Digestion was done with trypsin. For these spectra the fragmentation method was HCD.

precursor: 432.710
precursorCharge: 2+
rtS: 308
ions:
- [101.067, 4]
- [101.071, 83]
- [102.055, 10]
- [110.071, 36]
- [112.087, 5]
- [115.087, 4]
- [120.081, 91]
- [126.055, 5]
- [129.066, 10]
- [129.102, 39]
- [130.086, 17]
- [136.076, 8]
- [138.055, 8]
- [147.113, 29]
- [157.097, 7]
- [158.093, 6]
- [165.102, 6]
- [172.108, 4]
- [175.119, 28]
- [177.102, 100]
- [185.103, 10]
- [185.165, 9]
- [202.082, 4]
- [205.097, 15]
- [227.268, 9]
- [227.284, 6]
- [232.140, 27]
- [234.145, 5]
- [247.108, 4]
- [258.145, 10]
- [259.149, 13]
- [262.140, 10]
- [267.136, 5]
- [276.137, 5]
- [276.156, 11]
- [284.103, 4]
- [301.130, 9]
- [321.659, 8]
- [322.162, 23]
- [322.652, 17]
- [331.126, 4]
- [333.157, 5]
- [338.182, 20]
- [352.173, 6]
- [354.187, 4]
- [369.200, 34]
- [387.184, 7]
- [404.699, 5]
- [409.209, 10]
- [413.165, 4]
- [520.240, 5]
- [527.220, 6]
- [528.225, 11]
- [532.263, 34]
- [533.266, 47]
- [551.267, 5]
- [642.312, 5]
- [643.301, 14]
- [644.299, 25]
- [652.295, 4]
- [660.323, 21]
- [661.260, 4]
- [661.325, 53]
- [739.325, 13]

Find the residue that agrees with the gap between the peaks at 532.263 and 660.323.
With a residue mass of 128.059, glutamine (Q) matches the gap of 128.060.

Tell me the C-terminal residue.
Arginine, written R.

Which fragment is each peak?
y1 +R (175.119), y2 +G (232.140), y3 +H (369.200), y4 +Y (532.263), y5 +Q (660.323), b2 +GF (205.097), b3 +Q (333.157), y1-NH3 (158.093), y3-NH3 (352.173), y5-NH3 (643.301), a2 (177.102), int. YH (301.130), imm Q (101.071), imm H (110.071), imm R-NH3 (112.087), imm F (120.081), imm Y (136.076)

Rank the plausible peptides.
  GFQYHGR (confidence 0.98)